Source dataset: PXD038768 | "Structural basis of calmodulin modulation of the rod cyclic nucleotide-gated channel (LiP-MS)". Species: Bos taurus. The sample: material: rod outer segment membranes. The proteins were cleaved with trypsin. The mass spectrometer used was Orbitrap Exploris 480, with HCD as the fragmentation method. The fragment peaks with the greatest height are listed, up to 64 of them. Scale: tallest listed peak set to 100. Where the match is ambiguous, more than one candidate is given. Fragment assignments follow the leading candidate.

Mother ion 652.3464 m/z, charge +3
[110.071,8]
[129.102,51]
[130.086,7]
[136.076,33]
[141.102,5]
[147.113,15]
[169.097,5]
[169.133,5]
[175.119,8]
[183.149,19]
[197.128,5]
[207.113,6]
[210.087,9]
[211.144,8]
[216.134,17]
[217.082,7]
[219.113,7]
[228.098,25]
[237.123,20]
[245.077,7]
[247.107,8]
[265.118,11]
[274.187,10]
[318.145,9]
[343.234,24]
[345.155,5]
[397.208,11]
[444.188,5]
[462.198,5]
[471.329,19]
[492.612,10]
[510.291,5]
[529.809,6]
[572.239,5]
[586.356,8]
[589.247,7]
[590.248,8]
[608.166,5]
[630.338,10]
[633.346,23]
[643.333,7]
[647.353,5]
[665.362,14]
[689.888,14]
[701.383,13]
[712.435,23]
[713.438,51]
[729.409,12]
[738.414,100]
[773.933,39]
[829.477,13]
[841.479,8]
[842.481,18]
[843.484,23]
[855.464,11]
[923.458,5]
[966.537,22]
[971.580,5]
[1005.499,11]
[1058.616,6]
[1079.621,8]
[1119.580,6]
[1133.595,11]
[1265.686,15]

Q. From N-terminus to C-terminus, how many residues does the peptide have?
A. The peptide is 18 residues long.

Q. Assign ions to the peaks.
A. immonium H at 110.07, y1-H2O at 129.10, y1-NH3 at 130.09, immonium Y at 136.08, int(AP-CO) at 141.10, y1 at 147.11, int(AP) at 169.10, int(PV-CO) at 169.13, int(PI-CO) at 183.15, int(PV) at 197.13, int(PI) at 211.14, b3-H2O at 228.10, int(TY-CO) at 237.12, int(TY-H2O) at 247.11, int(TY) at 265.12, y3 at 343.23, int(PIGE) at 397.21, b5-H2O at 462.20, y4 at 471.33, int(PIGEI) at 510.29, y5 at 586.36, y11^2 at 633.35, int(PIGEIH) at 647.35, y12^2 at 689.89, y6 at 701.38, y13-H2O^2 at 729.41, y13^2 at 738.41, y14^2 at 773.93, y7 at 829.48, y15^2 at 855.46, y8 at 966.54, y9 at 1079.62, y11 at 1265.69

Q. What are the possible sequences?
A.
  GSTYAPIGEIHKDDKPVK (prob. 0.99)

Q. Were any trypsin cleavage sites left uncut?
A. Missed sites: 1, after K12.

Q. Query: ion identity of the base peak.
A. The signal at m/z 738.414 corresponds to y13^2, namely the last 13 residues (PIGEIHKDDKPVK), charge 2+.

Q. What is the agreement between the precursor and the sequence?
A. Calculated m/z 652.3459 implies an error of +0.7 ppm.

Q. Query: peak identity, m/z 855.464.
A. The signal at m/z 855.464 is annotated y15^2: the last 15 residues (YAPIGEIHKDDKPVK), charge 2+.